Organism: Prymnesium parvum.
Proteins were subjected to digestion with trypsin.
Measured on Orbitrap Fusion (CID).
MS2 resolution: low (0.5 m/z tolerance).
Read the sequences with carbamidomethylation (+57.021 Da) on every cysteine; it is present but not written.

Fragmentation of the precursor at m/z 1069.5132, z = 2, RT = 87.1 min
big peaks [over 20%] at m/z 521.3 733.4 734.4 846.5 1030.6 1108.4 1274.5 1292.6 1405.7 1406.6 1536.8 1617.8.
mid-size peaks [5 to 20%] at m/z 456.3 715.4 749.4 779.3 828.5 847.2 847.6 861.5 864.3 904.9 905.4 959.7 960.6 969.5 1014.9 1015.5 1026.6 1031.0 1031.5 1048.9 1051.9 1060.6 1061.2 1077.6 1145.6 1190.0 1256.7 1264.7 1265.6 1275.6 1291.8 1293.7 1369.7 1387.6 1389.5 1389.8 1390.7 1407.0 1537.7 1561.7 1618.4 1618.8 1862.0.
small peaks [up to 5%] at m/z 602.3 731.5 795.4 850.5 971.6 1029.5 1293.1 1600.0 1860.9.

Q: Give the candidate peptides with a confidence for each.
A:
1) SLESGKFDEDAILPDGSVMK, 99%

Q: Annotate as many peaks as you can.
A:
ion	m/z
b5-H2O+	456.3
y5+	521.3
b6+	602.3
y7-H2O+	715.4
b7-H2O+	731.5
y7+	733.4
y7+ iso1	734.4
b7+	749.4
y8-H2O+	828.5
y8+	846.5
y16++	861.5
b8+	864.3
y17++	905.4
y9+	959.7
y18++	969.5
y10+	1030.6
precursor-H2O++	1060.6
b10+	1108.4
y11+	1145.6
y12-H2O+	1256.7
a12+	1264.7
y12+ or b12-H2O+	1274.5
b12+	1292.6
y13+	1389.5
b13+	1405.7
b13+ iso1	1406.6
y14+	1536.8
y14+ iso1	1537.7
b15+	1617.8
b18+	1860.9
b18+ iso1	1862.0

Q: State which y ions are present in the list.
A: y5, y7, y8, y9, y10, y11, y13, y14, y16, y17 and y18.

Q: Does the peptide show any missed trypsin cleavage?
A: Uncut after K6; total 1.

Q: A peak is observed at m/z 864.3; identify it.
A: m/z 864.3 is due to b8+, that is, the first 8 residues (SLESGKFD), charge 1+.

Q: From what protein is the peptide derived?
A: Enoyl-[acyl-carrier-protein] reductase (NADH) (AB1Y20_005054, A0AB34J283), residues 92 to 111.